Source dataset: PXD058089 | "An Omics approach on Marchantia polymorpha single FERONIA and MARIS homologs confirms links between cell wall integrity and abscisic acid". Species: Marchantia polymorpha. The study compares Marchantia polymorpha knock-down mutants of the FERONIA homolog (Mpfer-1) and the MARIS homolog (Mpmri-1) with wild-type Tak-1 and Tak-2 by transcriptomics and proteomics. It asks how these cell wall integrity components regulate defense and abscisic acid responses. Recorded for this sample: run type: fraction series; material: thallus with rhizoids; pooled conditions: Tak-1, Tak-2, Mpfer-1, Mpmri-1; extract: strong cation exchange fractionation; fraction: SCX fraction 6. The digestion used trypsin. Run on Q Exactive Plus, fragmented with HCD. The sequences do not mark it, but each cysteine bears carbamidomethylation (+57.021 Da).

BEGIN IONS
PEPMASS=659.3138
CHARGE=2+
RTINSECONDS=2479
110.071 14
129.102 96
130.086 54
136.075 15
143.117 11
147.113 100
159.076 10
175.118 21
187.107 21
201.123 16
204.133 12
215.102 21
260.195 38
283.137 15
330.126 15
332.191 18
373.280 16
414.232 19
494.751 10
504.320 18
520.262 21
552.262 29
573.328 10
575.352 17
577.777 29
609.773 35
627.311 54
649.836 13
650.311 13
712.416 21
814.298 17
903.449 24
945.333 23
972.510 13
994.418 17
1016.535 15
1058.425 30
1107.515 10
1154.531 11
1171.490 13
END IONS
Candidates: {"VDDEM(ox)HAMLIK": 0.99}
Modified residues: oxidation on M5
Chemical formula: C55H92N14O19S2
Calculated mass: 1316.6105 Da
Precursor error: +2.0 ppm
Bond coverage: 9 of 10
Neutral mass: 1316.613 Da
Assigned peaks:
  110.071 Imm-H
  129.102 y1-H2O
  130.086 y1-NH3
  147.113 y1
  187.107 a2
  215.102 b2
  260.195 y2
  330.126 b3
  373.280 y3
  494.751 y8^2
  504.320 y4
  520.262 y9-CH4SO^2
  552.262 y9^2
  575.352 y5
  577.777 y10-CH4SO^2
  609.773 y10^2
  627.311 precursor-CH4SO^2
  650.311 precursor-H2O^2
  712.416 y6
  814.298 b7
  945.333 b8
  1058.425 b9
  1107.515 b10-CH4SO
  1171.490 b10